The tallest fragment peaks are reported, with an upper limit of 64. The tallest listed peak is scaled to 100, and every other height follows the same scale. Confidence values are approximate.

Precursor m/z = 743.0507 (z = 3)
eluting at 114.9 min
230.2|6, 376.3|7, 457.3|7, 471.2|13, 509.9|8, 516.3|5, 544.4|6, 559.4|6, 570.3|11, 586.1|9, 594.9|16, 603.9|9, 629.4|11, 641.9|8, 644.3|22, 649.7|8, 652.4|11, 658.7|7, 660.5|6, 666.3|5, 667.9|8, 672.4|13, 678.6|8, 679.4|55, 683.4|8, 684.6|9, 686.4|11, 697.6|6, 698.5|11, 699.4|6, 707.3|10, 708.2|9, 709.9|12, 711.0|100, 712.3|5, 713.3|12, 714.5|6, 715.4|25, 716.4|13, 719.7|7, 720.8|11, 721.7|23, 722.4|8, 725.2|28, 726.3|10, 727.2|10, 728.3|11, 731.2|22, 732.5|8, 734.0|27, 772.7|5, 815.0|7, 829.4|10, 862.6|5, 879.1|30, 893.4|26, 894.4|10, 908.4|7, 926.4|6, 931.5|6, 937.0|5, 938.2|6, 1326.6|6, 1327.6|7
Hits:
* (tmt)-VNSVGSSASSTQPLLVHEDA (0.90)
PTMs: a TMT 6/10/11-plex tag on the N-terminus | Formula: C91[13C]4H156N25[15N]O35 | Error: -1.3 ppm | Matched intensity: 25% | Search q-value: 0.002 | Protein: Mast/stem cell growth factor receptor Kit (Kit, P05532) | Position in protein: 960-979 | Taxon: Mus musculus | Precursor neutral mass: 2226.130 Da
Fragment ions: {"y4": 471.2, "y5": 570.3, "y6": 683.4, "y8": 893.4, "y13++": 684.6, "y14++": 728.3, "b4": 629.4, "b5": 686.4, "b8": 931.5, "b11++": 603.9, "b12++": 667.9, "b15++": 829.4, "b16++": 879.1, "b10-H2O++": 544.4, "b11-H2O++": 594.9, "b13-H2O++": 707.3, "y8 M+1": 894.4}

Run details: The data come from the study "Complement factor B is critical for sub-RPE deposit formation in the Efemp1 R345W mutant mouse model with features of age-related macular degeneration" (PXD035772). The sample under study is from Mus musculus. Protease for the digest: trypsin. The instrument in this experiment was Orbitrap Fusion Lumos; ions were fragmented by CID. Fragment tolerance: 0.5 m/z.